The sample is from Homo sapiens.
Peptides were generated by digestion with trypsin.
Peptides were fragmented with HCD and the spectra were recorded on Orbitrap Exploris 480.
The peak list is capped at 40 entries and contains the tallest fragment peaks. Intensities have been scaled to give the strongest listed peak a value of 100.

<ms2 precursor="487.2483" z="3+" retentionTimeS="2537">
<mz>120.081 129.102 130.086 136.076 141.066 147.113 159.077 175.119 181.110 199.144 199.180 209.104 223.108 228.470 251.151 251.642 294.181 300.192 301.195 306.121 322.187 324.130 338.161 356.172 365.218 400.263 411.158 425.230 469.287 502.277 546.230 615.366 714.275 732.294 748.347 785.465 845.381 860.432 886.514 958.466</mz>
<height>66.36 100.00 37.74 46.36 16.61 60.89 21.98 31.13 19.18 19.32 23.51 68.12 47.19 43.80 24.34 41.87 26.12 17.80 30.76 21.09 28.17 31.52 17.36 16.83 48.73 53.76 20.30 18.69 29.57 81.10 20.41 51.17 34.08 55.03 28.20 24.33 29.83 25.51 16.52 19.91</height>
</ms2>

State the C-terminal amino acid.
The residue is lysine (K).

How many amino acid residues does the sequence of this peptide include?
It has 13 residues.

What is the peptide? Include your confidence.
GEHSYTGIIHAFK
ID confidence: 0.99
Other contenders: -

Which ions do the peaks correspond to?
120.081 immonium F, 129.102 y1-18, 130.086 y1-17, 136.076 immonium Y, 147.113 y1, 159.077 a2, 181.110 HA-28 internal, 209.104 HA internal, 251.151 IH internal, 251.642 y4^2+, 294.181 y2, 306.121 b3-18, 322.187 IHA internal, 324.130 b3, 356.172 HAF internal, 365.218 y3, 411.158 b4, 425.230 y11^3+, 502.277 y4, 615.366 y5, 732.294 b7, 785.465 y7, 845.381 b8, 886.514 y8, 958.466 b9